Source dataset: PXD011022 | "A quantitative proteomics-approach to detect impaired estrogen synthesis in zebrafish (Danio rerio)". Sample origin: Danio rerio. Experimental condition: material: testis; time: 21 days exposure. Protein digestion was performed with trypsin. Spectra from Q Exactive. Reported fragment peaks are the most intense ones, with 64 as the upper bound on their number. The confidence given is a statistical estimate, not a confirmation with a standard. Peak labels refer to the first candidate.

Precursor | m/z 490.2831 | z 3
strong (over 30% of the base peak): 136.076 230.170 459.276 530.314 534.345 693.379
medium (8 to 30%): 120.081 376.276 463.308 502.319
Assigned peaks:
y1 376.28
y2 463.31
y3 534.35
b3 459.28
b4 530.31
b5 693.38
a4 502.32
imm. Y 136.08
tag ion 230.17
Call: (tmt)-SAAAYLEASK(tmt)
How sure: 0.99
Modified residues: a TMT 6/10/11-plex tag on the N-terminus and a TMT 6/10/11-plex tag on K10
Chemical formula: C60[13C]8H111N13[15N]2O20
Theoretical neutral mass: 1467.8339 Da
Bonds covered: 6 of 9
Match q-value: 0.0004
Protein match: ATP synthase subunit d, mitochondrial (atp5pd, Q6PC77)